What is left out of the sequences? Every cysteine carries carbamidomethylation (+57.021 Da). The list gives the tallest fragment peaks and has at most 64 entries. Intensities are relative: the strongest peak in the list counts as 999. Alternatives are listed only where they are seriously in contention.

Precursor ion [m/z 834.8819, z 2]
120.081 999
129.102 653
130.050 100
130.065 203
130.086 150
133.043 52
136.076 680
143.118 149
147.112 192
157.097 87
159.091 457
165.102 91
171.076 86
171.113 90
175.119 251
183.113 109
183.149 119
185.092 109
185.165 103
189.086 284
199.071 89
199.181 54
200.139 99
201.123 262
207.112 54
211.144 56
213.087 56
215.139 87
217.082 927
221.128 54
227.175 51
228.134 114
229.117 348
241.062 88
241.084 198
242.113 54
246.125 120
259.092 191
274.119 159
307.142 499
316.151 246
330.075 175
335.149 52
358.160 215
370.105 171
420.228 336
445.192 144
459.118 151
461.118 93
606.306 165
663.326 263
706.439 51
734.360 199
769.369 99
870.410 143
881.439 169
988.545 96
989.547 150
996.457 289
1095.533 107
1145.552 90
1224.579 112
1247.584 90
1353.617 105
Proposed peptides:
1) SEVEEVDFAGWLCK - 0.99
PTMs: only the fixed ones
Molecular formula: C74H109N17O25S
Matched intensity: 65%
Cleavages seen: 12 of 13
Protein: Dual specificity mitogen-activated protein kinase kinase 2 (MAP2K2, P36507)
Protein's organism: Homo sapiens
Residues whose order the peaks leave open: S1-E2
Marked peaks: 120.081: immonium F; 129.102: y1-18; 130.086: y1-17; 133.043: immonium C(cam); 147.112: y1; 159.091: immonium W; 189.086: a2; 199.071: b2-18; 201.123: internal-EV-28; 217.082: b2; 229.117: internal-EV; 241.084: internal-EE-18; 246.125: internal-LC-28; 259.092: internal-EE; 274.119: internal-LC; 307.142: y2; 316.151: b3; 358.160: internal-EVE; 420.228: y3; 445.192: b4; 606.306: y4; 663.326: y5; 734.360: y6; 881.439: y7; 996.457: y8; 1095.533: y9; 1224.579: y10; 1353.617: y11

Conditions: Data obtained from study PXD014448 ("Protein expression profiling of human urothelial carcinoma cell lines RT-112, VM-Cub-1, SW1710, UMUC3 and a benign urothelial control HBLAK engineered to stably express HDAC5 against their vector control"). This sample is of Homo sapiens origin. The study examines how stable lentiviral overexpression of HDAC5 changes the proteome of four urothelial carcinoma cell lines (RT112, VM-Cub-1, SW1710, UM-UC-3), each compared with its vector-only control. A benign immortalized urothelial cell line (HBLAK) with vector only was included as a non-cancerous reference. Experimental condition: strain: VM-CUB-1; material: cultured cells; genotype: HDAC5 overexpression (lentiviral); health: urothelial carcinoma; medium: DMEM GlutaMAX with 10% fetal calf serum. Protease for the digest: trypsin. Instrument: Q Exactive; fragmentation: HCD.